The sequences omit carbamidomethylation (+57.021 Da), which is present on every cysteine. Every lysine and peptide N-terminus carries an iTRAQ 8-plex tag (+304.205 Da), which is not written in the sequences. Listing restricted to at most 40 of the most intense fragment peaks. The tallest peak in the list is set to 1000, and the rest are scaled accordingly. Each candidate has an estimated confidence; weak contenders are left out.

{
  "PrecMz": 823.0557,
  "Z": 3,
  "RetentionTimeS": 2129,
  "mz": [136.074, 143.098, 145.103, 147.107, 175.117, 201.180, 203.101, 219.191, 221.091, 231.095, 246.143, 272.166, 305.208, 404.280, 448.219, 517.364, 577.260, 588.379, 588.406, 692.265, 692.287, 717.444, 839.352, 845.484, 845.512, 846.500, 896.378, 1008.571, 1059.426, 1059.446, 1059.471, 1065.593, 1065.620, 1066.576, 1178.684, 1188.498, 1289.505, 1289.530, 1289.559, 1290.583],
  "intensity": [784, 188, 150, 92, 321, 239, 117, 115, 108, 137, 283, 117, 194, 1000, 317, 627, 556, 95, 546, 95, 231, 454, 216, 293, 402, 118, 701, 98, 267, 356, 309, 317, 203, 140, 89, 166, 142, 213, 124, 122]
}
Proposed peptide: VLAEQYGITEYGFDEGSER, 99%
Precursor mass error: -16.4 ppm
Matched intensity: 68%
Bond coverage: 16 of 18
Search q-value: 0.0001
Precursor neutral mass: 2466.145 Da
Stretches of unproven order: G16-E18
Peaks accounted for:
ion	m/z
imm Y	136.074
y_1	175.117
int YG	221.091
b_1	404.280
y_4	448.219
b_2	517.364
y_5	577.260
b_3	588.406
y_6	692.287
b_4	717.444
y_7	839.352
b_5	845.512
y_8	896.378
b_6	1008.571
y_9	1059.446
b_7	1065.593
b_8	1178.684
y_10	1188.498
y_11	1289.530

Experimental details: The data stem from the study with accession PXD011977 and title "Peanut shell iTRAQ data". The sample originates from Arachis hypogaea. The sample: run type: fraction series; material: shell; extract: high-pH reversed-phase peptide fraction; itraq channels: mixed treatment conditions. enzyme=trypsin. Mass spectrometer used: TripleTOF 5600.